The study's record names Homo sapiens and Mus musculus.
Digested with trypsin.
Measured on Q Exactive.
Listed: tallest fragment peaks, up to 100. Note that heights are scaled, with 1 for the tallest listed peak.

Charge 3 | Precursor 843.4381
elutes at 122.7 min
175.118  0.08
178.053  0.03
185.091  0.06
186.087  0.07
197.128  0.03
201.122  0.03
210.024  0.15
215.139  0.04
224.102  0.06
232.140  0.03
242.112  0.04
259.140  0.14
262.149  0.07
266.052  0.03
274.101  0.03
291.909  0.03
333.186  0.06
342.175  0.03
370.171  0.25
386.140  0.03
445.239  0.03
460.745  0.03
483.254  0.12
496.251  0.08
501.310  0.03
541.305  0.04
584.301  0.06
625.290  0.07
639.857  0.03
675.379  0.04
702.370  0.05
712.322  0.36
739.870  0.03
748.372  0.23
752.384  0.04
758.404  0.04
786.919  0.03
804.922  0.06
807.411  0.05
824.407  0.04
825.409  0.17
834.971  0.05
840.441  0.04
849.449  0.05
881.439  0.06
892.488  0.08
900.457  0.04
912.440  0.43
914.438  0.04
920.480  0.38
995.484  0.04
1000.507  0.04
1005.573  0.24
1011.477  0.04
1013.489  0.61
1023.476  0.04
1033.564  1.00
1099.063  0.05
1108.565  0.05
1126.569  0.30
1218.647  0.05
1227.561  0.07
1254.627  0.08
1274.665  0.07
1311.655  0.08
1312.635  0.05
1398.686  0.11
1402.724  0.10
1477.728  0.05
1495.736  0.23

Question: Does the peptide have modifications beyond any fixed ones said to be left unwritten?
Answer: No reportable modification.

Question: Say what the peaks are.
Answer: 175.118: y1+ +R; 262.149: y2+ +S; 333.186: y3+ +A; 496.251: y4+ +Y; 625.290: y5+ +E; 712.322: y6+ +S; 825.409: y7+ +L; 912.440: y8+ +S; 1013.489: y9+ +T; 1126.569: y10+ +L; 1254.627: y11+ +Q; 1311.655: y12+ +G; 1398.686: y13+ +S; 1495.736: y14+ +P; 748.372: y14++; 804.922: y15++ +L; 840.441: y16++ +A; 675.379: b5+; 849.449: b7+ +SS; 920.480: b8+ +A; 460.745: b8++; 1033.564: b9+ +L; 1274.665: b12+ +PSG; 1402.724: b13+ +Q; 758.404: b14++ +L; 807.411: y7-H2O+; 995.484: y9-H2O+; 1108.565: y10-H2O+; 1477.728: y14-H2O+; 739.870: y14-NH3++; 892.488: a8+; 1005.573: a9+; 185.091: internal-PS; 186.087: internal-GQ; 197.128: internal-LT-H2O; 201.122: internal-SL; 215.139: internal-LT; 224.102: internal-PSG-H2O; 242.112: internal-PSG; 370.171: internal-PSGQ; 483.254: internal-PSGQL; 584.301: internal-PSGQLT

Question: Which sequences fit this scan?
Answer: LLRYESSALPSGQLTSLSEYASR (0.99)

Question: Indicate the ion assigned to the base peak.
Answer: m/z 1033.564: b9+, the first 9 residues (LLRYESSAL), charge 1+.

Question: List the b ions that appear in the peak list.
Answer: b5, b7, b8, b9, b12, b13 and b14.